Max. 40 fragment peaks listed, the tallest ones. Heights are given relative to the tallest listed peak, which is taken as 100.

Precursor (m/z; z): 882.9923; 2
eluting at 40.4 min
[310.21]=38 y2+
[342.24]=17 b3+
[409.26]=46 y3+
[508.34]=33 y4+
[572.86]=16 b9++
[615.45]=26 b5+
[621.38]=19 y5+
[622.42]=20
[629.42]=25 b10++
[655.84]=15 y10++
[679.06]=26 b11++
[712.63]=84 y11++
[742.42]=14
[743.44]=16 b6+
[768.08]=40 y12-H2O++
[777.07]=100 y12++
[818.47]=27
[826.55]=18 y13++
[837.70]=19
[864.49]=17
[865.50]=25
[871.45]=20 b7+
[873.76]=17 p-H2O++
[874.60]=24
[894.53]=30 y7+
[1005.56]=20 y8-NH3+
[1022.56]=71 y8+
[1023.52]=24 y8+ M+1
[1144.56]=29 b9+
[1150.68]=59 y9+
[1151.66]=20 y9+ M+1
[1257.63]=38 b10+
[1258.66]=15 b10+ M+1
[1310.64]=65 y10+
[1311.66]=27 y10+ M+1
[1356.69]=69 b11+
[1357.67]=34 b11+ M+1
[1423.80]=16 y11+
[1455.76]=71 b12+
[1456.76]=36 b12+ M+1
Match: LVELC[Carbamidomethyl]KQC[Carbamidomethyl]LLVVYK
Probability correct: 99%
Could also be: none found
Monoisotopic mass: 1763.9678 Da | Explained intensity: 89% | Bond coverage: 11 of 13 | Order taken from the database: C8-L9, Y13-K14

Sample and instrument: Recorded for this sample: run type: standard; material: synthetic tryptic peptide pool. For these measurements the instrument was Orbitrap Fusion ETD and fragmentation was done by CID. Fragment tolerance: 0.5 m/z. Material: synthetic peptides.